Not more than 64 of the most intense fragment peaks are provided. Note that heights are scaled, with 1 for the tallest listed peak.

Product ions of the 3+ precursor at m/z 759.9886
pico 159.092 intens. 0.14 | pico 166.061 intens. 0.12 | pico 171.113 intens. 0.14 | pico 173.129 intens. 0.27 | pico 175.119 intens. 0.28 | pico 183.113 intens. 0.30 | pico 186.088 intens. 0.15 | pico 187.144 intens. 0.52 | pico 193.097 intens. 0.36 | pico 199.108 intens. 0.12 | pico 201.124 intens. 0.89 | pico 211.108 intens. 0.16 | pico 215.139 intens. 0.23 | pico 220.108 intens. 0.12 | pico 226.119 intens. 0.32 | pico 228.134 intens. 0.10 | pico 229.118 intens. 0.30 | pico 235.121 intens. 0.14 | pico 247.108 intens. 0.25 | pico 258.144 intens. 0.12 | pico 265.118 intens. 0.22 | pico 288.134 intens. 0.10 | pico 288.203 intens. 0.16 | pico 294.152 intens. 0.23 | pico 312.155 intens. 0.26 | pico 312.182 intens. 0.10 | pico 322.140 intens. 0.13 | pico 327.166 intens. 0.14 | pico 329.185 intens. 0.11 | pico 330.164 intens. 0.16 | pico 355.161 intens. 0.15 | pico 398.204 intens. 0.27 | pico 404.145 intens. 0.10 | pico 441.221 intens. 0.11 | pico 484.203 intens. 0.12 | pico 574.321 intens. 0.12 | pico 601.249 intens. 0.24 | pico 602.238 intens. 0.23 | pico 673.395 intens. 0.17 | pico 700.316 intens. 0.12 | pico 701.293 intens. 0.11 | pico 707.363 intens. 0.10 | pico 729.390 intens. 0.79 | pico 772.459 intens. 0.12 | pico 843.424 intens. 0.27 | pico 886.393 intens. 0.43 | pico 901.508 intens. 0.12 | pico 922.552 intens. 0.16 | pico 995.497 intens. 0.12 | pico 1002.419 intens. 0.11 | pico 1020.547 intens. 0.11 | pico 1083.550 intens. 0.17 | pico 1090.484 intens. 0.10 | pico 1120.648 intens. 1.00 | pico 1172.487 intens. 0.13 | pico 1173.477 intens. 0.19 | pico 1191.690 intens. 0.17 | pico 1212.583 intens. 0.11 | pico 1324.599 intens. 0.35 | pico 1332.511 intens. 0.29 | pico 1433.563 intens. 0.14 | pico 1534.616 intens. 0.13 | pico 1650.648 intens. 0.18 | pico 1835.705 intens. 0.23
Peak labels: y1 175.119, y2 312.182, y3 441.221, y4 601.249, y5 700.316, y6 886.393, y9 1172.487, y10 1332.511, y11 1433.563, y12 1534.616, y15 1835.705, b2 229.118, b3 330.164, b2-H2O 211.108, b3-H2O 312.155, a2 201.124, imm W 159.092
Top hit: EVTIN[Deamidated]ADTTC[Carbamidomethyl]GNDWVC[Carbamidomethyl]EHR
How sure: strong
PTMs: deamidation on N5, carbamidomethylation on C10 and carbamidomethylation on C16 | Molecular formula: C92H140N28O36S2 | Error: +0.6 ppm | Measured neutral mass: 2276.944 Da

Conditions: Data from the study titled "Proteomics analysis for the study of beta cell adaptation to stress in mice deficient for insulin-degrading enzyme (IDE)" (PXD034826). Sampled organism(s): Mus musculus. Sample conditions: strain: NOD; material: pancreatic islets. The proteins underwent trypsin digestion. MS instrument: timsTOF. These are deconvoluted peaks, so an ion of higher charge, the precursor included, can appear at its 1+ m/z.